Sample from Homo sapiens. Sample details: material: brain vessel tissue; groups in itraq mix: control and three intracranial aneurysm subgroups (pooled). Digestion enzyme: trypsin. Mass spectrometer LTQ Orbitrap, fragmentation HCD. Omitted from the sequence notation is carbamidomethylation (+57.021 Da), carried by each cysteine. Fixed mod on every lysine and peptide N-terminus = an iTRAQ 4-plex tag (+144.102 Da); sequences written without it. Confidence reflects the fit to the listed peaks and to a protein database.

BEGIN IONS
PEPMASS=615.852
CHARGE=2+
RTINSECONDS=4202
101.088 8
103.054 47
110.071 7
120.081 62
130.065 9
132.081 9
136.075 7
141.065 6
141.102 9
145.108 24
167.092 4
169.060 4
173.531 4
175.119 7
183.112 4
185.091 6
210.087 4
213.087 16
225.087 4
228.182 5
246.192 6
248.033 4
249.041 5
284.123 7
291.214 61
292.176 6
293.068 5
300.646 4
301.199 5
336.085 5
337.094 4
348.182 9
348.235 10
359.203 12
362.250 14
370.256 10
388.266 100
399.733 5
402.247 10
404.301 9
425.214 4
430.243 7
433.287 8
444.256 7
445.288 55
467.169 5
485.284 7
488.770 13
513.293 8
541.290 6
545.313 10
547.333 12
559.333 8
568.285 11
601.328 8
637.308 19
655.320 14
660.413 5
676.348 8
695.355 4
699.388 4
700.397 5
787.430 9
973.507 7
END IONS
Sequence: IWSVLESPR
ID confidence: 0.90
Calculated mass: 1229.6890 Da
Intensity explained: 10%
Bond coverage: 6 of 8
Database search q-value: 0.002
Source protein: MAM domain-containing protein 2 (MAMDC2, Q7Z304)
Position in protein: 443-451
Species: Homo sapiens
Observed mass: 1229.689 Da
Ions assigned: 175.119: y1, 359.203: y3, 601.328: y5, 700.397: y6, 787.430: y7, 973.507: y8, 513.293: b3-H2O, 145.108: tag ion